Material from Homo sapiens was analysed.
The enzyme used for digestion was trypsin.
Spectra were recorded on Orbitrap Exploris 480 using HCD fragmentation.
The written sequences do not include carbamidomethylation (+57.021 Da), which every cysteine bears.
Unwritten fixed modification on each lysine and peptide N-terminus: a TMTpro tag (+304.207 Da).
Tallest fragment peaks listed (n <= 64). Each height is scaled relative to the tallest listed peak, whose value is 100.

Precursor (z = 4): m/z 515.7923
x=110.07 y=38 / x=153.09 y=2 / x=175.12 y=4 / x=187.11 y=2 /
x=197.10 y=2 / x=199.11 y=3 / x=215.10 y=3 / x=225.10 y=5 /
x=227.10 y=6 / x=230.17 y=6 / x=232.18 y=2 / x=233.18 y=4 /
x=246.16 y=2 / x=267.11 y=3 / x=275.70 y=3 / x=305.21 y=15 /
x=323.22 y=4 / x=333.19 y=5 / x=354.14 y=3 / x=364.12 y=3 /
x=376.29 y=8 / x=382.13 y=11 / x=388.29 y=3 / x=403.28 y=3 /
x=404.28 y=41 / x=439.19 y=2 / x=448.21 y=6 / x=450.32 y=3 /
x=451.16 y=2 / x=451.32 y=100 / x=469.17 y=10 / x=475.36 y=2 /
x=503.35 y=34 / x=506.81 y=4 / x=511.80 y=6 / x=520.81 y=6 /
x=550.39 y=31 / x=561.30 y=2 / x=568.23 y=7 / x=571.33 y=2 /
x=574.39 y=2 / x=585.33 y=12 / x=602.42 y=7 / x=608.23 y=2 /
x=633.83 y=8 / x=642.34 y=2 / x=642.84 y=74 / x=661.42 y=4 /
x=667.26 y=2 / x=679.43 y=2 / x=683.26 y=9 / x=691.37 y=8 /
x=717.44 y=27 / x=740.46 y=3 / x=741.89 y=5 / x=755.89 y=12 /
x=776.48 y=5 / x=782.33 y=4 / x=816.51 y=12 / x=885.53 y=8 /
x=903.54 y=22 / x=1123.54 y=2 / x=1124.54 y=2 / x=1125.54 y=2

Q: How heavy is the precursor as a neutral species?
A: A neutral mass of 2059.140 Da follows from (m/z − 1.00728) × 4.

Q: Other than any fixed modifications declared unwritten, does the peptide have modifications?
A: No modification to report.

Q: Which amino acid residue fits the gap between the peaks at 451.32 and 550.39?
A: The step is 99.07; valine (V) has residue mass 99.07 and matches it.

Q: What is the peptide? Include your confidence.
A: VVVDVSHEDPEVK
ID confidence: 0.99

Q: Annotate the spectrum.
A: {"110.07": "Imm-H", "187.11": "VS internal", "197.10": "SH-CO internal", "199.11": "PE-CO internal", "215.10": "VD internal", "225.10": "SH internal", "227.10": "PE internal", "267.11": "HE internal", "275.70": "y2++", "305.21": "tag ion", "354.14": "SHE internal", "364.12": "HED-H2O internal", "376.29": "a1", "382.13": "HED internal", "404.28": "b1", "439.19": "DVSH internal", "451.32": "y1", "469.17": "SHED internal", "475.36": "a2", "503.35": "b2", "511.80": "b7-H2O++", "520.81": "b7++", "550.39": "y2", "585.33": "b8++", "602.42": "b3", "633.83": "b9-H2O++", "642.84": "b9++", "661.42": "y3-H2O", "679.43": "y3", "691.37": "b10++", "717.44": "b4", "755.89": "b11++", "776.48": "y4", "816.51": "b5", "885.53": "b6-H2O", "903.54": "b6"}

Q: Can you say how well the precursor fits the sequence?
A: Computed m/z 515.7934, giving -2.2 ppm error.

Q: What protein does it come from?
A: Immunoglobulin gamma-1 heavy chain (P0DOX5), residues 264 to 276; number of other genes with the same peptide: 1.